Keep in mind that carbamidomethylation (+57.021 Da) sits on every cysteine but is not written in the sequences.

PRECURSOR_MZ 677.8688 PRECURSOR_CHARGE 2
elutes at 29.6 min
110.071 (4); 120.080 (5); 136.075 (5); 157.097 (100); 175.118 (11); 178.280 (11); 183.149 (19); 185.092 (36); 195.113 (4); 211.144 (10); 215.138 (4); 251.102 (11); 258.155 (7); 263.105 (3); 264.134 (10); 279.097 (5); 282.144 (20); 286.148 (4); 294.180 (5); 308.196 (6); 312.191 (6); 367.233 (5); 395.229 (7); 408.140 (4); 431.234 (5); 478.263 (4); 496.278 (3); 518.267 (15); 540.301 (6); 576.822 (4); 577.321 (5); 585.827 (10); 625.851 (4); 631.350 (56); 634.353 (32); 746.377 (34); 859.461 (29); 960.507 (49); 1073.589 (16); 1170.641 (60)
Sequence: SPPLTLDLSQQR [confident]
Chemical formula: C58H99N17O20; Monoisotopic mass: 1353.7252 Da; Cleavages seen: 10 of 11; From protein: Latent-transforming growth factor beta-binding protein 2 (LTBP2, Q14767); Protein's organism: Homo sapiens; Precursor neutral mass: 1353.723 Da; Order not shown by the fragments: none
Annotated peaks: 175.118: y1, 431.234: y3, 518.267: y4, 631.350: y5, 746.377: y6, 859.461: y7, 960.507: y8, 1073.589: y9, 1170.641: y10, 585.827: y10^2, 634.353: y11^2, 185.092: b2, 282.144: b3, 395.229: b4, 496.278: b5, 286.148: y2-NH3, 576.822: y10-H2O^2, 264.134: b3-H2O, 478.263: b5-H2O, 157.097: a2, 367.233: a4, 183.149: int PL-CO, 195.113: int PP, 211.144: int PL, 215.138: int LT, 294.180: int PLT-H2O, 308.196: int PPL, 312.191: int PLT, 540.301: int PLTLD, 577.321: y10-H2O^2 M+1

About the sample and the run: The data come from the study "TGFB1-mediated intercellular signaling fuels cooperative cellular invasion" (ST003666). Sampled organism(s): Homo sapiens. Sample details: material: conditioned medium; strain: follower subpopulation. Digest: trypsin. Precursors were fragmented using HCD; instrument: Thermo Orbitrap Fusion Lumos Tribrid.